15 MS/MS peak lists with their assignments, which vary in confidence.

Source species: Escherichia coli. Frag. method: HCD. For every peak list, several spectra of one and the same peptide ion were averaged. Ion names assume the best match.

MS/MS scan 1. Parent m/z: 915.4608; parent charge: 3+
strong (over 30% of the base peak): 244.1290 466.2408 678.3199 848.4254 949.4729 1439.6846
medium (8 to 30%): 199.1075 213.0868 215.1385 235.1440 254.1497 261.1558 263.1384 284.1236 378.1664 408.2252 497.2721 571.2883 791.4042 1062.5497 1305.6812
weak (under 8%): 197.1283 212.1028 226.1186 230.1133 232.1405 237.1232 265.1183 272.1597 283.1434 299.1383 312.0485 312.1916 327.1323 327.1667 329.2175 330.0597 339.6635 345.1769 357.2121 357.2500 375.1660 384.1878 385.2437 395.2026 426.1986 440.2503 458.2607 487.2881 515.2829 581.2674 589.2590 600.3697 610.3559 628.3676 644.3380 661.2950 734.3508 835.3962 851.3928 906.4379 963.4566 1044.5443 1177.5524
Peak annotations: 261.1558 [y2], 408.2252 [y3], 571.2883 [y4], 734.3508 [y5], 835.3962 [y6], 906.4379 [y7], 963.4566 [y8], 1439.6846 [y12], 1305.6812 [b12], 244.1290 [y2-17], 644.3380 [b12-18(2+)], 212.1028 [internal GAT-18], 230.1133 [internal GAT], 378.1664 [internal YVD]
Matches:
* DLGVHGDRDLVKYVDVGATYYFNK | 0.90
Calculated monoisotopic mass: 2743.3606 Da; Bond coverage: 8 of 23

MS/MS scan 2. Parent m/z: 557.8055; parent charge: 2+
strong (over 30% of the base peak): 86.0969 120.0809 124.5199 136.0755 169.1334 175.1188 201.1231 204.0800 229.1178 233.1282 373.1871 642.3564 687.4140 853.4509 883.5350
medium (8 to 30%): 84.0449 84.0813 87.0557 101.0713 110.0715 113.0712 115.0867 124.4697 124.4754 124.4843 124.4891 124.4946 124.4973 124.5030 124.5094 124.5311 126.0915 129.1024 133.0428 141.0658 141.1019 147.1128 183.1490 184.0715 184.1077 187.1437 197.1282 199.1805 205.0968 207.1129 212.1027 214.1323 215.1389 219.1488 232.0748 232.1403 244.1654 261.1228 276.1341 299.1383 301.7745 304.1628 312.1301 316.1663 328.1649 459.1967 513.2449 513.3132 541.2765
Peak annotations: 175.1188 [y1], 687.4140 [y6], 883.5350 [y8], 232.0748 [b2], 133.0428 [a1], 204.0800 [a2], 86.0969 [L/I immonium], 87.0557 [N immonium]
Matches:
* C[Carbamidomethyl]APVSVLVNR | 0.90
Calculated monoisotopic mass: 1113.5965 Da; Bond coverage: 3 of 9; Source protein: Shikimate kinase 2 (aroL, P0A6E1)

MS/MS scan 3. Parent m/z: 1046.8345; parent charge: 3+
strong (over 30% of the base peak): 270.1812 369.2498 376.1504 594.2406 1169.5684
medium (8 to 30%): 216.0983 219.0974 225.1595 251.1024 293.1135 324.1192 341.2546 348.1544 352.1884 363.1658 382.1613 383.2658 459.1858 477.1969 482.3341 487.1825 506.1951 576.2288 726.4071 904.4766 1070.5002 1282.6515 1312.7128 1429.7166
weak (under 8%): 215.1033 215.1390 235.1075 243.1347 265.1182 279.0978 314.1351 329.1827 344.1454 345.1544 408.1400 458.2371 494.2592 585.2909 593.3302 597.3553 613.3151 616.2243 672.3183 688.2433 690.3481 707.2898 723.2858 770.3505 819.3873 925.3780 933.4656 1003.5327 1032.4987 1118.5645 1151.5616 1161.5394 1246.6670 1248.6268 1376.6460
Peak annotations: 219.0974 [y2], 382.1613 [y3], 594.2406 [y5], 723.2858 [y6], 925.3780 [y8], 270.1812 [b3], 369.2498 [b4], 482.3341 [b5], 597.3553 [b6], 726.4071 [b7], 1070.5002 [b10], 1169.5684 [b11], 1282.6515 [b12], 1429.7166 [b13], 576.2288 [y5-18], 1151.5616 [b11-18], 341.2546 [a4], 215.1033 [internal N[Deamidated]V], 215.1390 [internal IT], 216.0983 [internal SQ], 235.1075 [internal FS], 243.1347 [internal EI], 251.1024 [internal DY-28], 265.1182 [internal YE-28], 279.0978 [internal DY], 293.1135 [internal YE], 329.1827 [internal SQL], 344.1454 [internal VDE], 345.1544 [internal FSQ-18], 363.1658 [internal FSQ], 376.1504 [internal PDY], 408.1400 [internal DYE]
Matches:
* AVVVIDENDN[Deamidated]VIFSQLVDEITTEPDYEA | 0.55
* AVVVIDEN[Deamidated]DNVIFSQLVDEITTEPDYEA | 0.40
Source protein: Thiol peroxidase (tpx, P0A862)

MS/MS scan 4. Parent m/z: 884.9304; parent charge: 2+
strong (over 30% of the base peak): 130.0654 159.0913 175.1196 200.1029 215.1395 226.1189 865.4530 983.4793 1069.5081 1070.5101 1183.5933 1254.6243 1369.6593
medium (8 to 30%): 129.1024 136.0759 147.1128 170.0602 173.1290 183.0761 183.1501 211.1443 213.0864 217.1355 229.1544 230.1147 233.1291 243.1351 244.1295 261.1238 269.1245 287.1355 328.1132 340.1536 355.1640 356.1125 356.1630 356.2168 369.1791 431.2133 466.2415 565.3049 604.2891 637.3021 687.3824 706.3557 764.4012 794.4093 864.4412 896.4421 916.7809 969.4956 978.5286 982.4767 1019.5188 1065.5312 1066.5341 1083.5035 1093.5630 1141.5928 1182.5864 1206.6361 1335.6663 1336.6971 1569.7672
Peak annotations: 175.1196 [y1], 466.2415 [y4], 896.4421 [y8], 983.4793 [y9], 1070.5101 [y10], 1183.5933 [y11], 1254.6243 [y12], 1369.6593 [y13], 1569.7672 [y15], 200.1029 [b2], 287.1355 [b3], 183.0761 [b2-17], 269.1245 [b3-18], 136.0759 [Y immonium]
Matches:
* AQSLDALSSMAN[Deamidated]IAGYR | 0.99
Calculated monoisotopic mass: 1767.8461 Da; Bond coverage: 10 of 16; Source protein: NAD(P) transhydrogenase subunit alpha (pntA, P07001)

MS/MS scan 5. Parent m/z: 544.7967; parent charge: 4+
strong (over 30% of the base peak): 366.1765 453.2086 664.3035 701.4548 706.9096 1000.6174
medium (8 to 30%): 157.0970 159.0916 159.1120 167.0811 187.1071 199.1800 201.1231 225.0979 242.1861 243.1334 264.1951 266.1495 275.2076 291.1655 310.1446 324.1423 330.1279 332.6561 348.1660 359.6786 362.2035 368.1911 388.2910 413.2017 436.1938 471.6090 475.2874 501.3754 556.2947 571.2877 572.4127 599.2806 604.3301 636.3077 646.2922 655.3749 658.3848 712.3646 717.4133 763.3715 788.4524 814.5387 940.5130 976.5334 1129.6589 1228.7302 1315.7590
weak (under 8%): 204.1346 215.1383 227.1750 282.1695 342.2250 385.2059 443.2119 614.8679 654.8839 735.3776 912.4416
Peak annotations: 275.2076 [y2], 388.2910 [y3], 501.3754 [y4], 572.4127 [y5], 701.4548 [y6], 814.5387 [y7], 1000.6174 [y8], 1129.6589 [y9], 1228.7302 [y10], 614.8679 [y10(2+)], 1315.7590 [y11], 658.3848 [y11(2+)], 706.9096 [y12(2+)], 471.6090 [y12(3+)], 604.3301 [y16(3+)], 366.1765 [b3], 453.2086 [b4], 342.2250 [y6-18(2+)], 348.1660 [b3-18], 324.1423 [b6-18(2+)], 201.1231 [a2], 159.1120 [internal SV-28], 187.1071 [internal SV], 199.1800 [internal LL-28], 215.1383 [internal IE-28], 225.0979 [internal HS], 227.1750 [internal LL], 242.1861 [internal LK], 243.1334 [internal IE], 413.2017 [internal PSVE], 599.2806 [internal PSVEW], 712.3646 [internal PSVEWI], 159.0916 [W immonium]
Matches:
* DIHSPN[Deamidated]VPSVEWIEALLKK | 0.99
Calculated monoisotopic mass: 2175.1576 Da; Bond coverage: 13 of 18; Source protein: 5-methyltetrahydropteroyltriglutamate--homocysteine methyltransferase (metE, P25665)

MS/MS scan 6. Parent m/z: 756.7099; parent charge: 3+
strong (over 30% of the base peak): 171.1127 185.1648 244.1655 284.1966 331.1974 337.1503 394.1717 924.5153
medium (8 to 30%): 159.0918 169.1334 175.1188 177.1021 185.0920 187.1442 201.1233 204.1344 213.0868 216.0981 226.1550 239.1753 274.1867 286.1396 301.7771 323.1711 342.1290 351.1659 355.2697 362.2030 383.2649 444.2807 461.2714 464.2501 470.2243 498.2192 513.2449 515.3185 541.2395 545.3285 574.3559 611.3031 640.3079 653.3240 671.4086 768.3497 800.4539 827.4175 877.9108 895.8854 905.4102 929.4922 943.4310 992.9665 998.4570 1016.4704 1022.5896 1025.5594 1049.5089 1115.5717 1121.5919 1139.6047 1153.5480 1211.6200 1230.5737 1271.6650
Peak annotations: 244.1655 [y2], 331.1974 [y3], 444.2807 [y4], 515.3185 [y5], 671.4086 [y7], 800.4539 [y8], 929.4922 [y9], 1115.5717 [y10], 1271.6650 [y12], 877.9108 [y16(2+)], 943.4310 [y17(2+)], 992.9665 [y18(2+)], 1049.5089 [y19(2+)], 171.1127 [b2], 284.1966 [b3], 383.2649 [b4], 1153.5480 [b11], 226.1550 [y2-18], 355.2697 [a4], 185.0920 [internal SP], 201.1233 [internal IS], 286.1396 [internal EGV], 159.0918 [W immonium]
Matches:
* AVLVMC[Carbamidomethyl]ADHGVWEEGVAISPK | 0.99
Calculated monoisotopic mass: 2267.1079 Da; Bond coverage: 13 of 20; Source protein: Nicotinate-nucleotide--dimethylbenzimidazole phosphoribosyltransferase (cobT, P36562)

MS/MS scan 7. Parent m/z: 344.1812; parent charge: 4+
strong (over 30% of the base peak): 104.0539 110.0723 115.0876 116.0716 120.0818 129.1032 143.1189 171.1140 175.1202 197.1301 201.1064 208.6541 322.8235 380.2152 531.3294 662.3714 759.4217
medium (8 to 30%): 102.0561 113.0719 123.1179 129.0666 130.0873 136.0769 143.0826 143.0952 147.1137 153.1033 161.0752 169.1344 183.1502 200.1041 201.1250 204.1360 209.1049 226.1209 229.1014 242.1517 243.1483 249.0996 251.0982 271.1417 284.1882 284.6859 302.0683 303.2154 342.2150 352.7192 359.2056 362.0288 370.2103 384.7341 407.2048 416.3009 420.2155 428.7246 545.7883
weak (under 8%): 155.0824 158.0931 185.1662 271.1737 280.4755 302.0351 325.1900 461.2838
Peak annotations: 175.1202 [y1], 303.2154 [y2], 416.3009 [y3], 208.6541 [y3(2+)], 531.3294 [y4], 662.3714 [y5], 759.4217 [y6], 380.2152 [y6(2+)], 171.1140 [b2], 242.1517 [b3], 370.2103 [b5], 158.0931 [y1-17], 428.7246 [y7-17(2+)], 153.1033 [b2-18], 143.1189 [a2], 342.2150 [a5], 200.1041 [internal AAG], 104.0539 [M immonium]
Matches:
* AVAAGMNPMDLKR | 0.99
Calculated monoisotopic mass: 1372.6955 Da; Bond coverage: 9 of 12; Source protein: Chaperonin GroEL (groEL, P0A6F5)

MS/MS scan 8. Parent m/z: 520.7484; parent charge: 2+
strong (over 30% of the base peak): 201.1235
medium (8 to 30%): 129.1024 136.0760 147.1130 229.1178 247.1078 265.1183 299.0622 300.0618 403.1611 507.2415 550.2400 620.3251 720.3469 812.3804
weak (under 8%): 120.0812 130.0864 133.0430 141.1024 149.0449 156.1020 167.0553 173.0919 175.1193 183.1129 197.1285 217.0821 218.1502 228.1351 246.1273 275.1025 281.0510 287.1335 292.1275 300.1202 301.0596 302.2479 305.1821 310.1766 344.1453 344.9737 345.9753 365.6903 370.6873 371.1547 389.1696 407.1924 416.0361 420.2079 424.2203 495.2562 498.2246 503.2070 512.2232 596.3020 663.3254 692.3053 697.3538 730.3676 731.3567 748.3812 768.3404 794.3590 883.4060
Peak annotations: 147.1130 [y1], 310.1766 [y2], 424.2203 [y3], 495.2562 [y4], 596.3020 [y5], 697.3538 [y6], 812.3804 [y7], 229.1178 [b2], 344.1453 [b3], 129.1024 [y1-18], 130.0864 [y1-17], 407.1924 [y3-17], 201.1235 [a2], 173.0919 [internal TA], 217.0821 [internal DT], 287.1335 [internal TAN], 389.1696 [internal DTTA], 136.0760 [Y immonium]
Matches:
* DIDTTANYK | 0.99
Calculated monoisotopic mass: 1039.4822 Da; Bond coverage: 7 of 8; Source protein: Outer membrane protein W (ompW, P0A915)

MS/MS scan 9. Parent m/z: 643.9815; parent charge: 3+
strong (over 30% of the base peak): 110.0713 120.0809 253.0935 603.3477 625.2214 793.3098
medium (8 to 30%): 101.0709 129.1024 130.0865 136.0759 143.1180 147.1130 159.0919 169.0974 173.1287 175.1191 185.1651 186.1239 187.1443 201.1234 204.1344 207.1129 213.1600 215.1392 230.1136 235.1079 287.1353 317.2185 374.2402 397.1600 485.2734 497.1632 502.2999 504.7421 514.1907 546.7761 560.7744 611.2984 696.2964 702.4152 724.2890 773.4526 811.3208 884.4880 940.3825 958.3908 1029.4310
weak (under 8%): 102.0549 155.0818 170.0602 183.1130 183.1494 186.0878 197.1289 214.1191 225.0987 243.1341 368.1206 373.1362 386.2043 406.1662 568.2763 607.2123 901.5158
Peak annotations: 147.1130 [y1], 204.1344 [y2], 317.2185 [y3], 374.2402 [y4], 502.2999 [y5], 603.3477 [y6], 702.4152 [y7], 773.4526 [y8], 901.5158 [y9], 253.0935 [b2], 368.1206 [b3], 497.1632 [b4], 625.2214 [b5], 724.2890 [b6], 811.3208 [b7], 406.1662 [b7(2+)], 958.3908 [b8], 1029.4310 [b9], 129.1024 [y1-18], 130.0865 [y1-17], 186.1239 [y2-18], 485.2734 [y5-17], 884.4880 [y9-17], 607.2123 [b5-18], 793.3098 [b7-18], 397.1600 [b7-18(2+)], 940.3825 [b8-18], 225.0987 [a2], 696.2964 [a6], 173.1287 [internal VT-28], 183.1130 [internal VT-18], 186.0878 [internal QG], 201.1234 [internal VT], 207.1129 [internal SF-28], 230.1136 [internal TQ], 235.1079 [internal SF], 287.1353 [internal TQG], 373.1362 [internal N[Deamidated]EQ], 386.2043 [internal VTQG], 101.0709 [Q immonium], 102.0549 [E immonium], 110.0713 [H immonium], 120.0809 [F immonium]
Matches:
* DHN[Deamidated]EQVSFAQAVTQGLGK | 0.99
Calculated monoisotopic mass: 1928.9228 Da; Bond coverage: 16 of 17; Source protein: Threonine synthase (thrC, P00934)

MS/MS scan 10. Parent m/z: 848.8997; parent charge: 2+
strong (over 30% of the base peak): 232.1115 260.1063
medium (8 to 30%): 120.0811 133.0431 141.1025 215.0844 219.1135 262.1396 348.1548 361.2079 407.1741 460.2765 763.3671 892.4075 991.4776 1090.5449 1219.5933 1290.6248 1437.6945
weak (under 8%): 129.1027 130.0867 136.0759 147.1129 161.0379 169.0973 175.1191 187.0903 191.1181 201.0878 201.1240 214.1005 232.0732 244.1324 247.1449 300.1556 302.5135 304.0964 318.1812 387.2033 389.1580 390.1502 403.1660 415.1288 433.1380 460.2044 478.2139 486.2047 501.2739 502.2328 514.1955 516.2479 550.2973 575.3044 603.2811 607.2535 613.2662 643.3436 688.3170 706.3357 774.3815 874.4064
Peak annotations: 147.1129 [y1], 262.1396 [y2], 361.2079 [y3], 460.2765 [y4], 575.3044 [y5], 763.3671 [y7], 892.4075 [y8], 1090.5449 [y10], 1219.5933 [y11], 1290.6248 [y12], 1437.6945 [y13], 260.1063 [b2], 407.1741 [b3], 478.2139 [b4], 607.2535 [b5], 129.1027 [y1-18], 130.0867 [y1-17], 244.1324 [y2-18], 460.2044 [b4-18], 688.3170 [b6-18], 133.0431 [a1], 232.1115 [a2], 191.1181 [internal FA-28], 201.0878 [internal AE], 219.1135 [internal FA], 247.1449 [internal VF], 300.1556 [internal AEV], 304.0964 [internal GMD], 318.1812 [internal VFA], 348.1548 [internal FAE], 403.1660 [internal GMDV], 433.1380 [internal EGMD], 120.0811 [F immonium]
Matches:
* C[Carbamidomethyl]VFAEVVEGMDVVDK | 0.99
Calculated monoisotopic mass: 1695.7848 Da; Bond coverage: 11 of 14

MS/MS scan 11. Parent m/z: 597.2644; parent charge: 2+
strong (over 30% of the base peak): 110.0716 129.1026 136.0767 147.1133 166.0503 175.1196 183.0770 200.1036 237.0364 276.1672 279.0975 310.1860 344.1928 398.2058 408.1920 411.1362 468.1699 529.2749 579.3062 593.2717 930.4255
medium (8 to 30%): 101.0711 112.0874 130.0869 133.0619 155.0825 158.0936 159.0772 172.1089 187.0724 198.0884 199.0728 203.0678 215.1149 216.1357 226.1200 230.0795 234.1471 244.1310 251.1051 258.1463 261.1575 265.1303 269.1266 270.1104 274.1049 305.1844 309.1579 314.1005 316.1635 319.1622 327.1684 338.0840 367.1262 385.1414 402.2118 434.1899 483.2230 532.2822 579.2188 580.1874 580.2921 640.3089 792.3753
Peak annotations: 147.1133 [y1], 261.1575 [y2], 408.1920 [y3], 593.2717 [y5], 792.3753 [y7], 200.1036 [b2], 129.1026 [y1-18], 130.0869 [y1-17], 244.1310 [y2-17], 344.1928 [y3-64], 529.2749 [y5-64], 930.4255 [y9-64], 183.0770 [b2-17], 269.1266 [b3-18], 270.1104 [b3-17], 385.1414 [b4-17], 172.1089 [a2], 274.1049 [internal SDA], 101.0711 [Q immonium]
Matches:
* AQSDAQGQM[Oxidation]NK | 0.99
Calculated monoisotopic mass: 1192.5143 Da; Bond coverage: 6 of 10; Source protein: Outer membrane protein X (ompX, P0A917)

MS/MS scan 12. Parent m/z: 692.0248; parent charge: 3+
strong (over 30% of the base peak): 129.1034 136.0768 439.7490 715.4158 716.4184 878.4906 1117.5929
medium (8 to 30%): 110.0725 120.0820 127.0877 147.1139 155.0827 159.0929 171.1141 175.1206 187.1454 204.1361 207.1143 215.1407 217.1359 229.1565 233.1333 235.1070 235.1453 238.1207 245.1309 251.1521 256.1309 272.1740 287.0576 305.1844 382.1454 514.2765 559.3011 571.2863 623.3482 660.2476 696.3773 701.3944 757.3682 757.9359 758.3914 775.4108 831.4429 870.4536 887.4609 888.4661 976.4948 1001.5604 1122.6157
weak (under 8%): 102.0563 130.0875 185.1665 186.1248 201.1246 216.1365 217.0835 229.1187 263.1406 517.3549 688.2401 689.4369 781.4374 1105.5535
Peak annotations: 175.1206 [y1], 517.3549 [y4], 689.4369 [y6], 1117.5929 [y10], 559.3011 [y10(2+)], 623.3482 [y11(2+)], 701.3944 [y13(2+)], 757.9359 [y14(2+)]
Matches:
* DAC[Carbamidomethyl]NVLGVKPTDDATTIKR | 0.90
Calculated monoisotopic mass: 2073.0525 Da; Bond coverage: 7 of 18; Source protein: Co-chaperone protein DjlA (djlA, P31680)

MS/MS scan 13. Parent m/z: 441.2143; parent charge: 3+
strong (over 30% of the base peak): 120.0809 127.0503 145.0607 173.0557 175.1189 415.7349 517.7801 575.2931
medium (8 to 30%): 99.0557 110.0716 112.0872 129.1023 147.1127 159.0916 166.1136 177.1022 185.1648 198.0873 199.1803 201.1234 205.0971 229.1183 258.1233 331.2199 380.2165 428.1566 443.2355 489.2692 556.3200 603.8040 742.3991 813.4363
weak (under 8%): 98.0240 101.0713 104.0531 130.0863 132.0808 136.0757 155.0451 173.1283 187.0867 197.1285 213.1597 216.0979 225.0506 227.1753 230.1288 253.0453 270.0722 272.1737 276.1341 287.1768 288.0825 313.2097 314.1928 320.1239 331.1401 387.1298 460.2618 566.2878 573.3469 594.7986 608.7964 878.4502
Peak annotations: 175.1189 [y1], 331.2199 [y2], 166.1136 [y2(2+)], 460.2618 [y3], 573.3469 [y4], 287.1768 [y4(2+)], 380.2165 [y5(2+)], 415.7349 [y6(2+)], 489.2692 [y7(2+)], 517.7801 [y8(2+)], 575.2931 [y9(2+)], 603.8040 [y10(2+)], 173.0557 [b2], 288.0825 [b3], 313.2097 [y2-18], 314.1928 [y2-17], 443.2355 [y3-17], 556.3200 [y4-17], 742.3991 [y5-17], 813.4363 [y6-17], 566.2878 [y9-18(2+)], 594.7986 [y10-18(2+)], 155.0451 [b2-18], 270.0722 [b3-18], 145.0607 [a2], 177.1022 [internal GF-28], 205.0971 [internal GF], 230.1288 [internal AW-28], 258.1233 [internal AW], 276.1341 [internal GFA], 320.1239 [internal DGF], 112.0872 [R-17 immonium], 120.0809 [F immonium], 159.0916 [W immonium]
Matches:
* DGDGFAWIERR | 0.99
Calculated monoisotopic mass: 1320.6211 Da; Bond coverage: 10 of 10; Source protein: tRNA-modifying protein YgfZ (ygfZ, P0ADE8)

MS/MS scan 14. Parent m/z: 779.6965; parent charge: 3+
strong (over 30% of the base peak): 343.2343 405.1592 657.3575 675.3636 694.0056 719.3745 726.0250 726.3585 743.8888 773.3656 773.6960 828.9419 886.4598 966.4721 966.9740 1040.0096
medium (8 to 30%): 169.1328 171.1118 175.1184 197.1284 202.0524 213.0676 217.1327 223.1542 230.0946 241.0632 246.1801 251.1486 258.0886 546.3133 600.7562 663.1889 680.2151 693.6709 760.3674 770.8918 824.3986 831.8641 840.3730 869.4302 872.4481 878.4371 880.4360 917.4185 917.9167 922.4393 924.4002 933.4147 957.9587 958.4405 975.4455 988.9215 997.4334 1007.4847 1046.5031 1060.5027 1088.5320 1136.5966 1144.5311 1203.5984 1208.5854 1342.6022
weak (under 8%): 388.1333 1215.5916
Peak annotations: 246.1801 [y2], 343.2343 [y3], 773.3656 [y7], 966.9740 [y18(2+)], 694.0056 [y19(3+)], 726.3585 [y20(3+)], 258.0886 [b2], 405.1592 [b3], 680.2151 [b5], 600.7562 [b10(2+)], 840.3730 [b15(2+)], 933.4147 [b17(2+)], 770.8918 [y15-18(2+)], 878.4371 [y17-17(2+)], 957.9587 [y18-18(2+)], 958.4405 [y18-17(2+)], 831.8641 [b15-17(2+)], 988.9215 [b18-18(2+)], 230.0946 [a2], 773.6960 [prec-18(3+)]
Matches:
* C[Carbamidomethyl]PFC[Carbamidomethyl]DVAHGRPVAPDAN[Deamidated]EPVK | 0.85
* none of these | 0.15
Calculated monoisotopic mass: 2336.0678 Da; Bond coverage: 10 of 20; Source protein: Lipoyl synthase (lipA, P60716)

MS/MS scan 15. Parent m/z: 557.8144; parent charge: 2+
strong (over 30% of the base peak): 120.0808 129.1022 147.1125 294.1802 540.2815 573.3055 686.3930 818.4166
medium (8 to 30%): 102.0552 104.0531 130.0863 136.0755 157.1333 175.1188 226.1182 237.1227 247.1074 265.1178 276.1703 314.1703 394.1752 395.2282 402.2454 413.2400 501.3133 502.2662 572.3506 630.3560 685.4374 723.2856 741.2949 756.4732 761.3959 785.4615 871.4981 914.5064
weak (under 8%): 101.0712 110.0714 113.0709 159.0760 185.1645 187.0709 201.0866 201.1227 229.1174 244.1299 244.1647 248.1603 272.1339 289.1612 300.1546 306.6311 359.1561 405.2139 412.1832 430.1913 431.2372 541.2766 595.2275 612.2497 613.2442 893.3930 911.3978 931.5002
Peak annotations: 175.1188 [y1], 501.3133 [y5], 572.3506 [y6], 685.4374 [y7], 756.4732 [y8], 871.4981 [y9], 244.1299 [b2], 359.1561 [b3], 430.1913 [b4], 226.1182 [b2-18], 412.1832 [b4-18]
Matches:
* DKDAIAAALAR | 0.99
Calculated monoisotopic mass: 1113.6142 Da; Bond coverage: 6 of 10; Source protein: Ion-translocating oxidoreductase complex subunit C (rsxC, P77611)